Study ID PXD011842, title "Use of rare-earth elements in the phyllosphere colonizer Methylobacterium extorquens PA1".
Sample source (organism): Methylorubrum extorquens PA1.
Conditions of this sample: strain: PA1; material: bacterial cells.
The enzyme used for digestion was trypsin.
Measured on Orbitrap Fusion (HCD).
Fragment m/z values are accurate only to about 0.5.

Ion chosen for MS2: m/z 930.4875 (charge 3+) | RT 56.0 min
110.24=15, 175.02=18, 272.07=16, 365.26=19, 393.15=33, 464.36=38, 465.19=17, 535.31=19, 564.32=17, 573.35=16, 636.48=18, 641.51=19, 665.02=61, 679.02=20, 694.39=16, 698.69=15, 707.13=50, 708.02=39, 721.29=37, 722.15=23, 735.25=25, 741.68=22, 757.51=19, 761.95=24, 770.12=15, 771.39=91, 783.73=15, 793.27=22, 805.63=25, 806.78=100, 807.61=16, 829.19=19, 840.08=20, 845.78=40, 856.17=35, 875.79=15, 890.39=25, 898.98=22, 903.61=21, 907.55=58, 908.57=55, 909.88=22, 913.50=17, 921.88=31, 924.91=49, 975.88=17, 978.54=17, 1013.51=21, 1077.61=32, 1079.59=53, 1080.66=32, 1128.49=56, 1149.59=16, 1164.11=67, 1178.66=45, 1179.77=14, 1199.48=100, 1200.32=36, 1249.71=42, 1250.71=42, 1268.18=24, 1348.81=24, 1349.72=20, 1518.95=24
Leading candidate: AALHAATEIGAQHGLVAVTAGNYGGNLGR (confidence 99%)
PTMs: none
Calculated mass: 2788.4369 Da
Matched intensity: 60%
Bond coverage: 15 of 28
Identified fragments: 1199.48 is y25(2+); 806.78 is b17(2+); 771.39 is b16(2+); 665.02 is b14(2+); 907.55 is y9; 1128.49 is y23(2+); 1079.59 is y11; 924.91 is prec-18(3+); 1178.66 is y12; 1249.71 is y13; 1250.71 is y13 isotope; 845.78 is y26(3+); 464.36 is b5; 721.29 is b15(2+); 856.17 is b18(2+); 393.15 is b4; 1080.66 is y11 isotope; 1077.61 is y22(2+); 890.39 is y9-17; 1348.81 is y14; 761.95 is b16-18(2+); 1518.95 is y16; 1013.51 is y21(2+); 1349.72 is y14 isotope; 535.31 is b6; 365.26 is a4; 636.48 is b7 or b13(2+); 978.54 is y10; 573.35 is y6; 110.24 is imm. H; 1179.77 is y12 isotope